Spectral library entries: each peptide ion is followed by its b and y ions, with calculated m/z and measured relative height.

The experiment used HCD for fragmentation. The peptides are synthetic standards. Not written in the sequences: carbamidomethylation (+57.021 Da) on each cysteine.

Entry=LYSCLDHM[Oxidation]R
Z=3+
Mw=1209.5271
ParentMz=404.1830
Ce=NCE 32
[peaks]
175.119,0.98 y1
230.110,0.12 y3++
277.155,0.17 b2
287.624,0.08 y4++
322.154,0.31 y2
344.166,0.19 y5++
424.181,0.58 y6++
459.213,0.94 y3
467.697,1.00 y7++
549.229,0.17 y8++
574.240,0.88 y4
687.324,0.71 y5
847.355,0.15 y6
934.387,0.15 y7

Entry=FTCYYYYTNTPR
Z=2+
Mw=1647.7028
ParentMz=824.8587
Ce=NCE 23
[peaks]
175.119,0.01 y1
249.123,0.17 b2
272.172,0.25 y2
373.219,0.13 y3
409.154,0.30 b3
487.262,0.14 y4
572.217,0.20 b4
588.310,0.42 y5
700.801,0.54 y10++
735.281,0.19 b5
751.373,0.67 y6
898.344,0.13 b6
914.437,1.00 y7
1061.407,0.08 b7
1077.500,0.87 y8
1162.455,0.02 b8
1240.563,0.48 y9
1276.498,0.01 b9
1377.546,0.05 b10
1400.594,0.26 y10
1501.642,0.01 y11

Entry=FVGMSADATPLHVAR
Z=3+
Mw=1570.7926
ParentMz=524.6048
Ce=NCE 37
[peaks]
175.119,0.15 y1
241.645,0.04 y4++
246.156,0.09 y2
247.144,0.17 b2
304.166,0.19 b3
345.224,0.12 y3
346.714,0.13 y6++
397.238,0.05 y7++
482.283,0.20 y4
490.270,0.03 y9++
525.788,0.02 y10++
569.304,0.03 y11++
595.367,0.08 y5
692.420,1.00 y6
793.468,0.24 y7
864.505,0.27 y8
979.532,0.27 y9
1050.569,0.12 y10
1137.601,0.14 y11

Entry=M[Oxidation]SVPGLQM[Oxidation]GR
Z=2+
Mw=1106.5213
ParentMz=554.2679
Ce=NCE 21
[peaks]
235.075,0.20 b2
334.143,0.58 b3
379.176,0.01 y3
387.700,0.13 y7++
437.234,0.04 y8++
507.234,0.03 y4
677.340,0.02 y6
774.393,1.00 y7
873.461,0.03 y8

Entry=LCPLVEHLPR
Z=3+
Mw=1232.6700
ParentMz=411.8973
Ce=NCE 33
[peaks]
175.119,0.13 y1
261.661,0.17 y4++
272.172,0.43 y2
274.122,0.24 b2
326.182,0.08 y5++
371.175,0.12 b3
375.716,0.18 y6++
385.256,0.27 y3
432.259,0.25 y7++
480.785,0.43 y8++
522.315,0.59 y4
560.800,0.04 y9++
651.357,0.73 y5
750.426,1.00 y6
863.510,0.40 y7
960.562,0.01 y8

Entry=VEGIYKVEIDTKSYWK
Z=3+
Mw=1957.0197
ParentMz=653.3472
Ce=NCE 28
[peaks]
147.113,0.12 y1
229.118,0.46 b2
286.140,0.17 b3
333.192,0.08 y2
356.195,0.02 y5++
399.224,0.04 b4
406.719,0.27 y6++
464.232,0.04 y7++
496.255,0.02 y3
520.774,0.10 y8++
583.287,0.15 y4
585.295,0.02 y9++
634.830,0.06 y10++
690.382,0.08 b6
698.877,0.12 y11++
711.382,0.04 y5
780.409,0.35 y12++
789.451,0.02 b7
812.430,0.08 y6
813.425,0.04 b14++
836.951,0.06 y13++
865.462,1.00 y14++
918.493,0.10 b8
927.457,0.10 y7
929.983,0.44 y15++
1040.541,0.06 y8
1146.604,0.06 b10
1169.584,0.10 y9
1268.652,0.08 y10

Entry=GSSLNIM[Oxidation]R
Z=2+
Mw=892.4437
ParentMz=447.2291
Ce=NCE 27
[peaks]
145.061,0.14 b2
175.119,0.11 y1
232.093,0.07 b3
275.144,0.03 y4++
322.154,0.22 y2
331.686,0.07 y5++
345.177,0.02 b4
375.202,0.08 y6++
418.718,0.02 y7++
435.238,0.33 y3
549.281,1.00 y4
662.365,0.26 y5
749.397,0.25 y6